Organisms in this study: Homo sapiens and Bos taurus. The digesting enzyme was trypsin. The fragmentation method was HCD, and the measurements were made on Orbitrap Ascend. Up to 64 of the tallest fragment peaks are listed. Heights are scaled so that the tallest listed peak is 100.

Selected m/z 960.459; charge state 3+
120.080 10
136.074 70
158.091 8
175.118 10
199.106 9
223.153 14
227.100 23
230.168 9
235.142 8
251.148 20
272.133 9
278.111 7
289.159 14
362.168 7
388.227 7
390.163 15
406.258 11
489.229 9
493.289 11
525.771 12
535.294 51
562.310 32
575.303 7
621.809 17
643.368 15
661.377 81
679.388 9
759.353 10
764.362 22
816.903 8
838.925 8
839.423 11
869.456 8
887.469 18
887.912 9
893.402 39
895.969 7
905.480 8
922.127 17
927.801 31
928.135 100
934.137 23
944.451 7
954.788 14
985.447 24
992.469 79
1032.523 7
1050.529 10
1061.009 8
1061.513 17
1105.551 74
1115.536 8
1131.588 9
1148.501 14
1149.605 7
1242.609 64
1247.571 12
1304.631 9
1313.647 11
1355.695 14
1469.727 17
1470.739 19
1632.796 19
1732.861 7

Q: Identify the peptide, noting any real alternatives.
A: [+304.2071]-TSS[+79.9663]VPEYVYNLHLVENDFVGGR - 95%

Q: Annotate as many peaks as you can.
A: immonium F (120.08), immonium Y (136.07), y1-NH3 (158.09), y1 (175.12), PE-CO internal (199.11), LH-CO internal (223.15), PE internal (227.10), LH internal (251.15), y3-NH3 (272.13), YN internal (278.11), y3 (289.16), DFV internal (362.17), y4 (388.23), PEY internal (390.16), b1 (406.26), VPEY internal (489.23), b2 (493.29), y5 (535.29), b3-H3PO4 (562.31), y11^2 (621.81), b4-H3PO4 (661.38), b4 (759.35), y7 (764.36), y14^2 (816.90), b12-H3PO4^2 (838.93), b12-H3PO4^2+i (839.42), b6-H3PO4 (887.47), b12^2 (887.91), y8 (893.40), precursor-H3PO4^3 (927.80), precursor-H3PO4^3+i (928.14), b13^2 (944.45), precursor-NH3^3 (954.79), b6 (985.45), y9 (992.47), b7-H3PO4 (1050.53), y18^2 (1061.01), y18^2+i (1061.51), y10 (1105.55), b16^2 (1115.54), b7 (1148.50), b8-H3PO4 (1149.61), y11 (1242.61), b8 (1247.57), y12 (1355.70), y13 (1469.73), y13+i (1470.74), y14 (1632.80)

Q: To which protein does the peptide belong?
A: Plakophilin-2 (PKP2, Q99959, Homo sapiens), residues 80 to 101.